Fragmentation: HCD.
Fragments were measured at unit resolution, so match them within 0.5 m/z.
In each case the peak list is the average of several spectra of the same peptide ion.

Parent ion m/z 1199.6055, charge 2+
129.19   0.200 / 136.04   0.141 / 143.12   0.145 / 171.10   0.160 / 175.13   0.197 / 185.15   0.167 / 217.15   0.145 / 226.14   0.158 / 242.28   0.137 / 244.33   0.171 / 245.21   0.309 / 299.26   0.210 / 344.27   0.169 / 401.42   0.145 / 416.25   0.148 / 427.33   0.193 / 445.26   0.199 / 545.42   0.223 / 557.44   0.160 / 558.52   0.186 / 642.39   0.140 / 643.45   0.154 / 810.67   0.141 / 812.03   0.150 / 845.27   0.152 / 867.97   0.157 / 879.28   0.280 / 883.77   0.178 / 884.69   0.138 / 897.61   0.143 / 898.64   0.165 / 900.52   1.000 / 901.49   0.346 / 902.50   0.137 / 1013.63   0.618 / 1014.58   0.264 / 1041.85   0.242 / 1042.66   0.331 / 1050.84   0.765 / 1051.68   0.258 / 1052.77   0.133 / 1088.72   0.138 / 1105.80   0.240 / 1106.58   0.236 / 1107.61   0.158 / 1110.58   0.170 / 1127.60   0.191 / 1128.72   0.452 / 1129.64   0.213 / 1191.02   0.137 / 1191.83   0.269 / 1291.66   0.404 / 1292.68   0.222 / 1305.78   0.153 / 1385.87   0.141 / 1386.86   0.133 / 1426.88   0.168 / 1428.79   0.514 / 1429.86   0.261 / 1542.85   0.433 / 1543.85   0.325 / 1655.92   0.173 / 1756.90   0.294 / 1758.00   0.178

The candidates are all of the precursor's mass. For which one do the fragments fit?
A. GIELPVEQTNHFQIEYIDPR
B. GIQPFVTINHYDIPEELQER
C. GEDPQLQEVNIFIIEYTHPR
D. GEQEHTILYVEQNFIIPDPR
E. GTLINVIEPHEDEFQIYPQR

Option B.

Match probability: 99%
Matched peaks: 900.52 y7 | 1050.84 y17²⁺ | 1013.63 y8 | 1428.79 y11 | 1128.72 y9 | 1542.85 y12 | 1291.66 y10 | 901.49 y7 iso1 | 1543.85 y12 iso1 | 1756.90 y14 | 879.28 y14²⁺ | 1014.58 y8 iso1 | 1429.86 y11 iso1 | 1105.80 y18-H2O²⁺ | 545.42 y4 | 1292.68 y10 iso1 | 1129.64 y9 iso1 | 299.26 b3 | 175.13 y1 | 1758.00 y14 iso1 | 1655.92 y13 | 1110.58 y9-H2O | 171.10 b2 | 143.12 a2 | 1385.87 b12 | 136.04 Imm-Y | 642.39 b6 | 1191.02 precursor-H2O²⁺ | 1386.86 b12 iso1